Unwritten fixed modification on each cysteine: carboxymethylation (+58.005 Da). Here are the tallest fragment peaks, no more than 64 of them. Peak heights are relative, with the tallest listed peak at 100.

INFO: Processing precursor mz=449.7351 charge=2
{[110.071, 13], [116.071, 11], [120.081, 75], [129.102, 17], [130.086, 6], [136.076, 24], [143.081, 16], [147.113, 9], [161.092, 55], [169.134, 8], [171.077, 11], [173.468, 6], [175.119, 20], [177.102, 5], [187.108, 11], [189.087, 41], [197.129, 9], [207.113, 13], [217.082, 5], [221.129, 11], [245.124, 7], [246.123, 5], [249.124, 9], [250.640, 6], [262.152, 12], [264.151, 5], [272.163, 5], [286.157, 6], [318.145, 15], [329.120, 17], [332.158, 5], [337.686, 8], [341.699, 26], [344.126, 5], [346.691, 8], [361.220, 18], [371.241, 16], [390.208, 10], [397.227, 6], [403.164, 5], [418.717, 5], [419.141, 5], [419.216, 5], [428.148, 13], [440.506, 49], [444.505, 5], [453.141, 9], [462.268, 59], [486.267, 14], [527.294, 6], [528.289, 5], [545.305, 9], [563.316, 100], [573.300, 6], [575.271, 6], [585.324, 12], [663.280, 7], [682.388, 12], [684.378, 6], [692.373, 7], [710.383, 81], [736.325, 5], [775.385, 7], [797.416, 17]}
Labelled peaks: y1 (175.119), y2 (262.152), y3 (361.220), y4 (462.268), y5 (563.316), y6 (710.383), y7 (797.416), b2 (189.087), y2-NH3 (245.124), y5-H2O (545.305), y6-H2O (692.373), y6-H2O^2 (346.691), y7-H2O^2 (390.208), b2-H2O (171.077), b3-H2O (318.145), a2 (161.092), VS internal (187.108), FT-CO internal (221.129), FT internal (249.124), imm F (120.081)
Candidates, best first:
#1 TSFTTVSR	0.99
Modified residues: none; Error: +0.1 ppm; Intensity explained: 57%; Cleavages seen: 7 of 7; Neutral mass: 897.456 Da

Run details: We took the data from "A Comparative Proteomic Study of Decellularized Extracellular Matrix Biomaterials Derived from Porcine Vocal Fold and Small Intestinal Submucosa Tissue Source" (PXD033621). The origin of the sample is Sus scrofa. Sample details: material: vocal fold; treatment: native (not decellularized). The protein sample was treated with trypsin for digestion. Acquisition was done on Orbitrap Fusion.